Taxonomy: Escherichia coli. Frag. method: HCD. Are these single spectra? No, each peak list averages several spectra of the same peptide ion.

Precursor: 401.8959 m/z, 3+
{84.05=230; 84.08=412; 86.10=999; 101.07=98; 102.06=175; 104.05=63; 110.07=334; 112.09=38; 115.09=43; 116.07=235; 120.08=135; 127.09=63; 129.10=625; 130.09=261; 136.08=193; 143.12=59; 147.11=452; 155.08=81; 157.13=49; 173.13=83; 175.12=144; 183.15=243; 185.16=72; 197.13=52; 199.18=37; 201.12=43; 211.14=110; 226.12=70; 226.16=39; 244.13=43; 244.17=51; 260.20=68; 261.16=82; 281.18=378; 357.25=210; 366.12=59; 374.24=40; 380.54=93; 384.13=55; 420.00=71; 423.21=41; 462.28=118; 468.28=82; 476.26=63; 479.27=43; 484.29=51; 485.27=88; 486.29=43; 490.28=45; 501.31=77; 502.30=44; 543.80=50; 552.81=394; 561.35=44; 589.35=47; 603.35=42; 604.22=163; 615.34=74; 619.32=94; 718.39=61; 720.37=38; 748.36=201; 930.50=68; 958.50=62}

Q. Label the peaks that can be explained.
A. imm. E-H2O 84.05 | imm. K-NH3 84.08 | imm. L/I 86.10 | imm. E 102.06 | imm. R-NH3 112.09 | a2 129.10 | y1-NH3 130.09 | imm. Y 136.08 | y1 147.11 | internal PI-CO 183.15 | internal PI 211.14 | y2 260.20 | y3 357.25 | y4-H2O 468.28 | y4 486.29 | internal GRYI 490.28 | y9-H2O^2+ 543.80 | y9^2+ 552.81 | a5 561.35 | b5 589.35 | y5 615.34 | b6 718.39

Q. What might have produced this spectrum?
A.
* VGRYIEEPIK (99%)

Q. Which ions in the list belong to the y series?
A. y1, y2, y3, y4, y5 and y9.

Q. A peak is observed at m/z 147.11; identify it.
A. Peak at m/z 147.11, assigned y1: the last residue (K), charge 1+.

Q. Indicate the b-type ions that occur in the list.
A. b5 and b6.